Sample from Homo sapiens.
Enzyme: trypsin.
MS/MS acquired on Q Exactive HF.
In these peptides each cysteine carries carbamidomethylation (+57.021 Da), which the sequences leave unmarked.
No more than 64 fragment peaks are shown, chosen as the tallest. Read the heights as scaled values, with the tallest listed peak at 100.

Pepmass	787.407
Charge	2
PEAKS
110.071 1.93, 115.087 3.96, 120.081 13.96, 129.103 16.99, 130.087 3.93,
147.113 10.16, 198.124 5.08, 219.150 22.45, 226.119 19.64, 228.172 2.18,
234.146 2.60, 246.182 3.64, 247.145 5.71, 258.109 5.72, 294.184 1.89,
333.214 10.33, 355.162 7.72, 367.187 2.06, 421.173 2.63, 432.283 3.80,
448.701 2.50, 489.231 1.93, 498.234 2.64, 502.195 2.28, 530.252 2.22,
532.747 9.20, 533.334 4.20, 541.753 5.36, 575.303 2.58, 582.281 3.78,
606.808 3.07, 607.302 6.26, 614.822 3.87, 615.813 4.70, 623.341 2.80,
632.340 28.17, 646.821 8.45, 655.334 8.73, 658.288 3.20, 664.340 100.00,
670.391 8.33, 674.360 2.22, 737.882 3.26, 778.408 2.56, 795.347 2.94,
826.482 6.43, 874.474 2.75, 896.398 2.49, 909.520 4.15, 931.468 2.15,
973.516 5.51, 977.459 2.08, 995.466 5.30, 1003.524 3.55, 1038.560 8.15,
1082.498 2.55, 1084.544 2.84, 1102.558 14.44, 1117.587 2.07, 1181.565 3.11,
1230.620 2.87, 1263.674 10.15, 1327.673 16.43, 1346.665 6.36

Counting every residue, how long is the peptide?
14 amino acid residues.

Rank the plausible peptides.
FVPQEM[+15.9949]GVHTVSVK
Confidence: very high

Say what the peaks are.
110.071 = imm. H | 120.081 = imm. F | 129.103 = y1-18 | 130.087 = y1-17 | 147.113 = y1 | 198.124 = int. PQ-28 | 219.150 = a2 | 226.119 = int. PQ | 228.172 = y2-18 | 246.182 = y2 | 247.145 = b2 | 258.109 = int. QE | 333.214 = y3 | 355.162 = int. PQE | 432.283 = y4 | 502.195 = int. PQEM[+15.9949] | 533.334 = y5 | 606.808 = y11-18^2 | 607.302 = y11-17^2 | 615.813 = y11^2 | 632.340 = y12-64^2 | 655.334 = y12-18^2 | 658.288 = int. PQEM[+15.9949]GV | 664.340 = y12^2 | 670.391 = y6 | 778.408 = prec-18^2 | 826.482 = y8 | 909.520 = y9-64 | 973.516 = y9 | 1038.560 = y10-64 | 1084.544 = y10-18 | 1102.558 = y10 | 1230.620 = y11 | 1263.674 = y12-64 | 1327.673 = y12

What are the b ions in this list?
b2.

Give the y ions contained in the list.
y1, y2, y3, y4, y5, y6, y8, y9, y10, y11 and y12.